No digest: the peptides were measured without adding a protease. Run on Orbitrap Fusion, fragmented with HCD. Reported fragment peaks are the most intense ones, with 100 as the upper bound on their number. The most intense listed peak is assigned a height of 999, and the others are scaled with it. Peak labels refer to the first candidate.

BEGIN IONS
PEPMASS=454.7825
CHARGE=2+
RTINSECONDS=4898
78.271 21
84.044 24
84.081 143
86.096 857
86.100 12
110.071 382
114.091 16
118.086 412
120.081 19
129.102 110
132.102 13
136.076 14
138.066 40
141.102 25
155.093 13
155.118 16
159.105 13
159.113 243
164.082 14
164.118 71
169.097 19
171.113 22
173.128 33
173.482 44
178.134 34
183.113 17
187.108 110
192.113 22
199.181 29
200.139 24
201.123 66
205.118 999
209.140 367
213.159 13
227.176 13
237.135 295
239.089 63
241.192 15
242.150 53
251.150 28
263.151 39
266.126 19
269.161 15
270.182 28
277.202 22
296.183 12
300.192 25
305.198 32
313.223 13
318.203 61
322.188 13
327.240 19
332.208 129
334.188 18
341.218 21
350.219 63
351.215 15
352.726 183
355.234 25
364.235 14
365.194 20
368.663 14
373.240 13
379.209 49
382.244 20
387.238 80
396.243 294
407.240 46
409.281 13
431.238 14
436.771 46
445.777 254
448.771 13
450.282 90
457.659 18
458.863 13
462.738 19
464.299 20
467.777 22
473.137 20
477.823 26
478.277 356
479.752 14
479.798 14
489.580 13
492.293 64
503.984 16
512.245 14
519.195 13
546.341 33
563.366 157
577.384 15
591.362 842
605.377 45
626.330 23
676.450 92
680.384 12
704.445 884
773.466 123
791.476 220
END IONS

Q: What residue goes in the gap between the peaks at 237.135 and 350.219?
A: The spacing comes out at 113.084. That corresponds to leucine or isoleucine (L/I), residue mass 113.084.

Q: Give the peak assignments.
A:
205.118,y2
704.445,b7
86.096,L/I immonium
591.362,b6
118.086,y1
110.071,H immonium
209.140,a2
478.277,b5
237.135,b2
396.243,b8++
445.777,parent-H2O++
791.476,b8
352.726,b7++
563.366,a6
332.208,b3-H2O
773.466,b8-H2O
187.108,y2-H2O
676.450,a7
450.282,a5
387.238,b8-H2O++
201.123,internal LS
350.219,b3
318.203,y3
242.150,internal LGA
407.240,b4
173.128,internal LS-CO
199.181,internal LL-CO
270.182,internal VLG
300.192,y3-H2O
355.234,internal LGAL
171.113,internal LG
341.218,internal VLGA
183.113,internal LS-H2O
227.176,internal LL
213.159,internal VL
296.183,b6++

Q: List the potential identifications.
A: {"HVLGALLSV": "99%"}

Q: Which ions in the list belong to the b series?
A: b2, b3, b4, b5, b6, b7 and b8.